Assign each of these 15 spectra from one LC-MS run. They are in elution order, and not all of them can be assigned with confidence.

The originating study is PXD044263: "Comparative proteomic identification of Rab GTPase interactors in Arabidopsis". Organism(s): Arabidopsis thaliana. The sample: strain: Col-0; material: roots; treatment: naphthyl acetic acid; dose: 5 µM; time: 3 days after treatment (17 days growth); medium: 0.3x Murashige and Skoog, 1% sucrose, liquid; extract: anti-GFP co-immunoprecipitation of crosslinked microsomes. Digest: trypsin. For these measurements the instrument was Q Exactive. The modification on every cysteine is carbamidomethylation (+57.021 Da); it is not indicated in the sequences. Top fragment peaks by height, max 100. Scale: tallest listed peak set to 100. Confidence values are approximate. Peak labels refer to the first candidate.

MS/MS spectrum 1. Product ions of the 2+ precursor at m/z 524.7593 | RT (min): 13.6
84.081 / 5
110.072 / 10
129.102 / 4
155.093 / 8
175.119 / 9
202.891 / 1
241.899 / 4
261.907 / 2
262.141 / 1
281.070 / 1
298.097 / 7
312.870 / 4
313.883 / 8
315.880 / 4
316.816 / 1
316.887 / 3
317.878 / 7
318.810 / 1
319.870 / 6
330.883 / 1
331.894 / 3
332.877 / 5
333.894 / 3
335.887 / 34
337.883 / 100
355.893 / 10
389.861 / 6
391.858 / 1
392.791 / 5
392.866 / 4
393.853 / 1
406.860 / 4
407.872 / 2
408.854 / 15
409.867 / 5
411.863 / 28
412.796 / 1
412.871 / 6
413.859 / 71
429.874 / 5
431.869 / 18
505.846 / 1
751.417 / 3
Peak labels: nothing assigned
Match: unknown

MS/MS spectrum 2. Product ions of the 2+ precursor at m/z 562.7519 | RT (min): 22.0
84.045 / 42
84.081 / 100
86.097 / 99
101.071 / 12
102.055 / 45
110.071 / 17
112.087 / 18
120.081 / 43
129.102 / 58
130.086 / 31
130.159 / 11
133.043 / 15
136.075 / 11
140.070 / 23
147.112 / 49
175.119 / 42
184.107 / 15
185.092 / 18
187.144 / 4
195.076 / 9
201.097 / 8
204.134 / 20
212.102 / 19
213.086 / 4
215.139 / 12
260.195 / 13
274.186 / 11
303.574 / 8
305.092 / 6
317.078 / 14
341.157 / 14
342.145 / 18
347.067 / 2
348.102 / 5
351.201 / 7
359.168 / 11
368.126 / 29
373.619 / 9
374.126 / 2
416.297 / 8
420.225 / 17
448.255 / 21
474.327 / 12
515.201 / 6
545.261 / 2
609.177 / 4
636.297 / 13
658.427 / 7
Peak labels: nothing assigned
Match: no confident match

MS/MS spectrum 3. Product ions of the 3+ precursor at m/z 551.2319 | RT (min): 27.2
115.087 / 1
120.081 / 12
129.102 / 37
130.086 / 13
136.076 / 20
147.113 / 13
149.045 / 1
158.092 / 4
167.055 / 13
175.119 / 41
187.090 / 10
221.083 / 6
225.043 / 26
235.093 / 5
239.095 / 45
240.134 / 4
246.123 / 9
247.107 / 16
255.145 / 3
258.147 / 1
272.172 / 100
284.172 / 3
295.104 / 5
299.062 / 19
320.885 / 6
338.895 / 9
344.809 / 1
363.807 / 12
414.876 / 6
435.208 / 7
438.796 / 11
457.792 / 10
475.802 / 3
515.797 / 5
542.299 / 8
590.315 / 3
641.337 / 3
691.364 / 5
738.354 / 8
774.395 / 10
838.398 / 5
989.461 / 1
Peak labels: nothing assigned
Match: not identified

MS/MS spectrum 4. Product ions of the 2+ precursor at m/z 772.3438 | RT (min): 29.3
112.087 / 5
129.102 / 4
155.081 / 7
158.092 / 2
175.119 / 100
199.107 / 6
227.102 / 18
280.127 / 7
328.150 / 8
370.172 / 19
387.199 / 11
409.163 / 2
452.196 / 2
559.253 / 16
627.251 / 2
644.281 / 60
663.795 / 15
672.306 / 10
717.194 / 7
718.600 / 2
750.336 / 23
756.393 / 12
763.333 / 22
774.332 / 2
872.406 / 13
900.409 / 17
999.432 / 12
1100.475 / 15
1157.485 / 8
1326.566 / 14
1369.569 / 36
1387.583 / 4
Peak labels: Imm-R-NH3 (112.09), y_1-NH3 (158.09), y_1 (175.12), internal-TP (199.11), internal-PE (227.10), b_3-H2O (280.13), internal-TPE (328.15), y_3-NH3 (370.17), y_3 (387.20), y_9++ (559.25), y_5-NH3 (627.25), y_5 (644.28), y_11-NH3++ (663.80), y_11++ (672.31), precursor-H2O++ (763.33), a_8 (872.41), b_8 (900.41), y_8-NH3 (999.43), y_9-NH3 (1100.48), b_10 (1157.49), y_11-NH3 (1326.57), b_12 (1369.57)
Match: [Acetyl]-GTPETSREPCPDR
Certainty: good, 90%
Modified residues: acetylation on the N-terminus | Share of listed intensity explained: 86% | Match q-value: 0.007 | Order not shown by the fragments: G1-T2, P3-E4, T5-E8, P9-C10, P11-D12

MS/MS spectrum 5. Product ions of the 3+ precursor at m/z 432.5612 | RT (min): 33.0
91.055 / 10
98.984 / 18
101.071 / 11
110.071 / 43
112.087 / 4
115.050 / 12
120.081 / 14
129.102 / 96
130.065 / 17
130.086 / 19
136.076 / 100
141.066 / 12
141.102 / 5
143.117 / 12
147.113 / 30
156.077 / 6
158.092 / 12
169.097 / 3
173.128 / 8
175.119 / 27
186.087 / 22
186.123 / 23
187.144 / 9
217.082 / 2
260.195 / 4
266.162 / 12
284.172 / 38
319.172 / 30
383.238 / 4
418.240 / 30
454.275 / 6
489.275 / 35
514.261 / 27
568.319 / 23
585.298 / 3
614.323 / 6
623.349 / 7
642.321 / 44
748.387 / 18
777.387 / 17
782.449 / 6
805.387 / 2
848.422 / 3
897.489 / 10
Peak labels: Imm-H (110.07), b_2 (115.05), y_1-H2O (129.10), y_1-NH3 (130.09), y_1 (147.11), a_3 (158.09), b_3 (186.09), y_2-H2O (266.16), y_2 (284.17), y_3 (383.24), y_4 (454.28), y_5 (568.32), y_7 (782.45), y_8 (897.49)
Match: GGANVDTLNAVHK
Certainty: firm, 99%
Modified residues: none | Share of listed intensity explained: 40% | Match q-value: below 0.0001 | Order not shown by the fragments: N4-V5, T7-L8

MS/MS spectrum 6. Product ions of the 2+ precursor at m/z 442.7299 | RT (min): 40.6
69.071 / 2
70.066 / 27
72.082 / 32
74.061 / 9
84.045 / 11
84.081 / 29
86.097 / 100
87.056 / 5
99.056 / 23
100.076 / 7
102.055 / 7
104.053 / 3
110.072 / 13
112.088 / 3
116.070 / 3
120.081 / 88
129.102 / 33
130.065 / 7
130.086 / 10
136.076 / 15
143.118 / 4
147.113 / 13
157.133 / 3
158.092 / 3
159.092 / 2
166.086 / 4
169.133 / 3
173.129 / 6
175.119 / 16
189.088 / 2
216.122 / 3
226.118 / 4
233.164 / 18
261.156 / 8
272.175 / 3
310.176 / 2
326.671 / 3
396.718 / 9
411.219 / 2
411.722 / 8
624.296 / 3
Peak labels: Imm-E-H2O (84.05), Imm-K-NH3 (84.08), Imm-L/I (86.10), Imm-N (87.06), Imm-E (102.06), Imm-F (120.08), y_1-H2O (129.10), y_1-NH3 (130.09), y_1 (147.11), a_2 (233.16), b_2 (261.16), b_5 (624.30)
Match: FIESFNK
Certainty: speculative, 35%

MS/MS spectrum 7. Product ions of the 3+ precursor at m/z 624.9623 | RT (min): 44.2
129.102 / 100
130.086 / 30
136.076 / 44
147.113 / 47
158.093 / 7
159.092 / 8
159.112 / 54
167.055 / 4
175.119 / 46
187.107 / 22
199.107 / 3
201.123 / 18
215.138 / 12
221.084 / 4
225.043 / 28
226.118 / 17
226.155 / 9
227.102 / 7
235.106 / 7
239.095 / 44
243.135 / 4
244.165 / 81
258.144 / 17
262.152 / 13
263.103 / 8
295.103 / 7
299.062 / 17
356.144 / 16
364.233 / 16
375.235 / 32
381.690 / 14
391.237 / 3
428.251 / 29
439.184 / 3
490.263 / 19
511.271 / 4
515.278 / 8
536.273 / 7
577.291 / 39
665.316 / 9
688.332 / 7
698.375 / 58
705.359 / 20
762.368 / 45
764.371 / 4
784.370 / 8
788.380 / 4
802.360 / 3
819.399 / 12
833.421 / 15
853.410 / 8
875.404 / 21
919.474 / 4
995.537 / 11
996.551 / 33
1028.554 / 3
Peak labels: y_1-H2O (129.10), y_1-NH3 (130.09), y_1 (147.11), b_3 (364.23), y_6++ (381.69), b_4 (511.27), y_4 (536.27), y_5 (665.32), y_6-CH4SO (698.38), y_6 (762.37), b_7 (853.41)
Match: LIHM[Oxidation]LDNEEPEEM[Oxidation]LK
Certainty: firm, 99%
Modified residues: oxidation on M4 and oxidation on M13 | Share of listed intensity explained: 30% | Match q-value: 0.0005 | Order not shown by the fragments: L1-H3, L5-N7, E12-L14
Likely interfering peptide: SVLEGKHDKEIEDSLNQSDISR/4 at m/z 625.56, with y_1 (175.12), b_2 (187.11), y_2 (262.15), y_3 (375.24), y_4 (490.26), y_5 (577.29), y_7 (819.40)

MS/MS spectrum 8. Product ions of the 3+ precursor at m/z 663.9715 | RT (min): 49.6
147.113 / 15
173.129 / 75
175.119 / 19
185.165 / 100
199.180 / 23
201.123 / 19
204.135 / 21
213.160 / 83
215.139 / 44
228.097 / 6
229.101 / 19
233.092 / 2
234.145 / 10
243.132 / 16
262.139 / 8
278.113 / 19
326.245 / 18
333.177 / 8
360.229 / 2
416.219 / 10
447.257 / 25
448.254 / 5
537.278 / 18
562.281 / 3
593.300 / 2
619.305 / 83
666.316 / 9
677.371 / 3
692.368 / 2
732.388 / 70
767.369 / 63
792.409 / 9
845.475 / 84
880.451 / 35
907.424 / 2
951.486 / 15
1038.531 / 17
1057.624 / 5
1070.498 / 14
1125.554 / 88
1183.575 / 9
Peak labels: nothing assigned
Match: none found

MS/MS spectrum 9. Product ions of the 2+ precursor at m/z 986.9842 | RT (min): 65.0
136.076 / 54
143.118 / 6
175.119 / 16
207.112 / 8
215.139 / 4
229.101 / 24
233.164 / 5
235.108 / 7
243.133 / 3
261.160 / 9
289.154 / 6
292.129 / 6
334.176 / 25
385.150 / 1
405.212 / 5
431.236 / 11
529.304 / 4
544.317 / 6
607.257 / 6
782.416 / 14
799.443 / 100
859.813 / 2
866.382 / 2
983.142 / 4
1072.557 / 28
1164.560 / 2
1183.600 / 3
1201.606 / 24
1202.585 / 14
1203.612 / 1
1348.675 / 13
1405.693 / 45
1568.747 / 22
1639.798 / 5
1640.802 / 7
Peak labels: nothing assigned
Match: none found

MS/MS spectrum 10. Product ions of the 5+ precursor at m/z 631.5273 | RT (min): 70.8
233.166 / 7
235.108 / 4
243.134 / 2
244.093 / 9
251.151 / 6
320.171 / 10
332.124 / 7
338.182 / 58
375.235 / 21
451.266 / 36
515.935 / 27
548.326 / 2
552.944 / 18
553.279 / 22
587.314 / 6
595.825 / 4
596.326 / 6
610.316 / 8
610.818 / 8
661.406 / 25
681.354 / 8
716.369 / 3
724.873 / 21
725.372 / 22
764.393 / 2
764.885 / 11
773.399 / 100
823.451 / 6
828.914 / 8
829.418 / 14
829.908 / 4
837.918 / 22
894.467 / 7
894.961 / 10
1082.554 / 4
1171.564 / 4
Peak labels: internal-SF (235.11), internal-IE (243.13), internal-DQ (244.09), internal-IH (251.15), b_3-H2O (320.17), b_3 (338.18), y_3 (375.24), b_4 (451.27), y_14+++ (515.94), b_5 (548.33), y_5 (587.31), y_10++ (595.83), b_11++ (610.32), b_11++ isotope (610.82), b_6 (661.41), y_12++ (681.35), y_13-NH3++ (716.37), y_13++ (724.87), y_13++ isotope (725.37), y_14-H2O++ (764.39), y_14-NH3++ (764.89), y_14++ (773.40), y_7-NH3 (823.45), y_15-H2O++ (828.91), y_15-NH3++ (829.42), y_15++ (837.92), y_16++ (894.47), y_16++ isotope (894.96)
Match: SIHIPLLDQDSFIEPSGNHNVPRPDSIR
Certainty: good, 90%
Modified residues: none | Share of listed intensity explained: 86% | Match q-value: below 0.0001 | Order not shown by the fragments: S1-H3, L7-S11, G17-N18, H19-R23, P24-D25, S26-R28

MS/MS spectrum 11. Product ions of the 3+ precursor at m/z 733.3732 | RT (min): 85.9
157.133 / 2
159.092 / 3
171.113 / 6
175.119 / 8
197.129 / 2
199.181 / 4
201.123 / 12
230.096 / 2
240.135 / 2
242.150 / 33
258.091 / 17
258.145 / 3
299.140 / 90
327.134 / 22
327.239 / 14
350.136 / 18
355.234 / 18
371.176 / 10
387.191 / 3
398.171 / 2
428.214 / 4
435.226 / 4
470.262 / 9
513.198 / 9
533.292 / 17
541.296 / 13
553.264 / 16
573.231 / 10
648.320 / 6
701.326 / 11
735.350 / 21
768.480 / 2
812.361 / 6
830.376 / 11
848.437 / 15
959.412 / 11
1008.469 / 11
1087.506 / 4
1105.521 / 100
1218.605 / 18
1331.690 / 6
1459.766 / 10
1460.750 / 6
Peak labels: internal-LG (171.11), internal-IS (201.12), internal-PC-CO (230.10), internal-LGA (242.15), internal-PC (258.09), y_2-H2O (258.15), a_2 (299.14), b_2 (327.13), internal-YAD (350.14), internal-ILGA (355.23), internal-LPC (371.18), y_3-H2O (387.19), b_3 (398.17), b_4 (513.20), y_4 (533.29), y_9++ (553.26), internal-PCISD (573.23), y_5 (648.32), internal-PCISDK (701.33), y_6 (735.35), y_7 (848.44), y_8 (1008.47), y_9-H2O (1087.51), y_9 (1105.52), y_10 (1218.61), y_11 (1331.69)
Match: YYADILGAILPCISDKEEK
Certainty: firm, 99%
Modified residues: only the fixed ones | Share of listed intensity explained: 81% | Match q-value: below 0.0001 | Order not shown by the fragments: I5-A8, K16-K19

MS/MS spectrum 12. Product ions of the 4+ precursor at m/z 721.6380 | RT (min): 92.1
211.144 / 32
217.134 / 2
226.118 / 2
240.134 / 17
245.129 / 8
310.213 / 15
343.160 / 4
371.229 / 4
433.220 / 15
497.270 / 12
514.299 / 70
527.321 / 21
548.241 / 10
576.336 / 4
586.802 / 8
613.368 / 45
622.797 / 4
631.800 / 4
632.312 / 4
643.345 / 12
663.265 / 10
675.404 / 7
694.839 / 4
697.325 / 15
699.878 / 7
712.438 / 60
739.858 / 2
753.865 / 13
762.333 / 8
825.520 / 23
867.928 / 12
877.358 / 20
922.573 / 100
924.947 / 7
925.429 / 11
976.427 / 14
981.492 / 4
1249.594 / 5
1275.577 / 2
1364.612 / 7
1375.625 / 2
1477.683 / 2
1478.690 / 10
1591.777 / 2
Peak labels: internal-LP (211.14), b_2-H2O (240.13), internal-PLV (310.21), internal-LDN (343.16), b_3 (371.23), y_4-NH3 (497.27), y_4 (514.30), y_5 (613.37), b_10-H2O++ (622.80), b_10++ (631.80), b_11++ (697.33), y_6 (712.44), b_12++ (753.87), y_7 (825.52), b_14++ (867.93), y_8 (922.57), b_15++ (924.95), b_16++ (981.49), b_11-H2O (1375.63)
Match: EKIDDEYRVNMILDNLPLVVPIER
Certainty: good, 90%
Modified residues: none | Share of listed intensity explained: 69% | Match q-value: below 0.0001 | Order not shown by the fragments: E1-I3, D4-N10, L13-D14, P21-R24

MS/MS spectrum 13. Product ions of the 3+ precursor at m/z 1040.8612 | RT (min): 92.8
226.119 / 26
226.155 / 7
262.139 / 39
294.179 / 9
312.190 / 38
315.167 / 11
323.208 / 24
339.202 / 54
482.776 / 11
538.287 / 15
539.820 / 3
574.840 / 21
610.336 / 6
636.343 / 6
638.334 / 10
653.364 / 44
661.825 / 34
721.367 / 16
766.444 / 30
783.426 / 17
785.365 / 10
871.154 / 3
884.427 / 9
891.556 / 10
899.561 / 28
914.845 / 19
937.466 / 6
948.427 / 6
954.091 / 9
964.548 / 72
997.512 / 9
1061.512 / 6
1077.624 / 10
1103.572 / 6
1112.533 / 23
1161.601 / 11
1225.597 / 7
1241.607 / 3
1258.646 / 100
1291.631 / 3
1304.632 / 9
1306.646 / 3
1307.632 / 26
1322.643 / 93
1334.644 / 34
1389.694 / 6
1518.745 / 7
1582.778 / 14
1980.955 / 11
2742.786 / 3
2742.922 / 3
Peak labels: y_2 (262.14), b_3-H2O (294.18), b_3 (312.19), internal-SNL (315.17), internal-PPK (323.21), internal-PLQ (339.20), y_4 (538.29), internal-PLQSNL (653.36), y_10++ (661.83), internal-PPKEWM[Oxidation] (785.37), b_9 (964.55), b_10 (1077.62), y_9 (1225.60), y_10-CH4SO (1258.65), y_22-NH3++ (1291.63), y_10-H2O (1304.63), y_10 (1322.64)
Match: TPIPLQSNLIAATAFMEPPKEWM[Oxidation]YIDK
Certainty: good, 90%
Modified residues: oxidation on M23 | Share of listed intensity explained: 58% | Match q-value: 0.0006 | Order not shown by the fragments: T1-I3, P4-L9, A11-E17, P19-M23, Y24-I25, D26-K27

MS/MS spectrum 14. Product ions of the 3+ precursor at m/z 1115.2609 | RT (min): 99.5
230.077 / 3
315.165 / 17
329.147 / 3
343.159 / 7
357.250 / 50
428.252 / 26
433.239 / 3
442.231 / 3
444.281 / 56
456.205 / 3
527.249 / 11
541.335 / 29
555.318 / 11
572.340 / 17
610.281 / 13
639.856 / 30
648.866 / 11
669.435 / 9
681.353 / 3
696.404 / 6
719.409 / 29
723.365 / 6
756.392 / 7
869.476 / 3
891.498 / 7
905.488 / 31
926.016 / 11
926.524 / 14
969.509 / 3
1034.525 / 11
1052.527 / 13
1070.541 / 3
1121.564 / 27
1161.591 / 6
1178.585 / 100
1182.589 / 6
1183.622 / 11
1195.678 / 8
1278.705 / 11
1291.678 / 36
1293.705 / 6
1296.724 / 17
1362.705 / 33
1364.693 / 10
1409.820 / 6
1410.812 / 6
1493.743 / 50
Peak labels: internal-DN (230.08), internal-ISN (315.17), internal-VDN (329.15), internal-DNI (343.16), y_3 (357.25), b_4 (428.25), internal-LVDN (442.23), y_4 (444.28), internal-PETQA (527.25), b_5 (541.34), y_5-NH3 (555.32), y_5 (572.34), b_12-H2O++ (639.86), b_12++ (648.87), b_6 (669.44), b_13-H2O++ (696.40), y_6 (719.41), b_16++ (869.48), y_7 (905.49), b_17++ (926.02), b_17++ isotope (926.52), y_8 (1034.53), y_9 (1121.56), y_10 (1178.59), b_11 (1195.68), b_12-H2O (1278.71), y_11 (1291.68), b_12 (1296.72), y_12 (1362.71), b_13 (1409.82), b_13 isotope (1410.81), y_13 (1493.74)
Match: IISNLKPETQATLVDNIMALGSEWFQSPLK
Certainty: firm, 99%
Modified residues: none | Share of listed intensity explained: 87% | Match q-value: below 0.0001 | Order not shown by the fragments: I1-N4, P7-A11, V14-N16, P28-K30

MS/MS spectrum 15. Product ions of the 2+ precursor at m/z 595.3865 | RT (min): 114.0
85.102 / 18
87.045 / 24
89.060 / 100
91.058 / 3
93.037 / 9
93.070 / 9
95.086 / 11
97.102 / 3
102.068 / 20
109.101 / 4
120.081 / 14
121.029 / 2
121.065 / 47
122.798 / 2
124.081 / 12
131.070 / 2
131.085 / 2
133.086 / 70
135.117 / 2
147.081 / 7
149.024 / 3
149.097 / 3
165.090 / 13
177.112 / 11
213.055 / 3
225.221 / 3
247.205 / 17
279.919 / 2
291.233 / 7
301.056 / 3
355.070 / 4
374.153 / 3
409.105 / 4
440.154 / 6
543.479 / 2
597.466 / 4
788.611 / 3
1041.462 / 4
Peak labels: nothing assigned
Match: not identified